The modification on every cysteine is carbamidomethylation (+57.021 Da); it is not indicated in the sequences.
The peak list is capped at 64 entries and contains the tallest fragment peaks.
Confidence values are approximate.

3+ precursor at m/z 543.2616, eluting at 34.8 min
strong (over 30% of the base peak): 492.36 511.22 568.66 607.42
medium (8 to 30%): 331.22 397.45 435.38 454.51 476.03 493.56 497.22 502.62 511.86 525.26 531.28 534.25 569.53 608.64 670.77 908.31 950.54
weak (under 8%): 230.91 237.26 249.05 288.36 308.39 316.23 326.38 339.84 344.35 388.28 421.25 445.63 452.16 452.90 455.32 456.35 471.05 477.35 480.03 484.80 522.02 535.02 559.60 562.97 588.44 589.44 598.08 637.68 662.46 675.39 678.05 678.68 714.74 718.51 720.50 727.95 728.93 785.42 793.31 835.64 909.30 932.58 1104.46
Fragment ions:
- 288.36: y2+
- 435.38: y3+
- 492.36: y4+
- 607.42: y5+
- 720.50: y6+
- 835.64: y7+
- 950.54: y8+
- 476.03: y8++
- 397.45: b7++
- 908.31: b8+
- 511.22: b9++
- 568.66: b10++
- 670.77: b12++
- 502.62: b9-H2O++ or b9-NH3++
- 531.28: b5-H2O+ or y9-H2O++
- 493.56: y4+ 13C
- 909.30: b8+ 13C
Best candidate: TVHNPEDDLDGFIR - almost certain, 99%
Theoretical neutral mass: 1626.7638 Da
Precursor mass error: -0.5 ppm
Share of listed intensity explained: 56%
Cleavages seen: 7 of 13
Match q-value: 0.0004
Protein: Uncharacterized protein (ACWI_08280, A0A1F2PK20)
Protein positions: 63-76
Neutral mass: 1626.763 Da
Termini: one end was not made by the enzyme
Stretches of unproven order: T1-E6, I13-R14

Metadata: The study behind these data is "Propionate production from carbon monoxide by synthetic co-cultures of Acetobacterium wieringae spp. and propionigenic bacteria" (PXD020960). The study covers Acetobacterium wieringae and Anaerotignum neopropionicum DSM 3847. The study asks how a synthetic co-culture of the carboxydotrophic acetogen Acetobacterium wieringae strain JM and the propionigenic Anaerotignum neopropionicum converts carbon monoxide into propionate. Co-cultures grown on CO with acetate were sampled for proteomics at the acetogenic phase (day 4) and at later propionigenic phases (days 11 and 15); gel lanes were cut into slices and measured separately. Recorded for this sample: strain: Acetobacterium wieringae strain JM + Anaerotignum neopropionicum DSM 3847; material: cell pellet; treatment: carbon monoxide with 20 mM acetate; medium: basal medium with 1 mM formate, 0.1 g/L yeast extract, 20 mM acetate, CO/N2/CO2 (50:30:20) headspace; time: day 15; extract: SDS lysate, in-gel trypsin digest; fraction: gel slice 4. The protease used was trypsin. Instrument: LTQ Orbitrap (fragmentation by CID). MS2 resolution: low (0.5 m/z tolerance).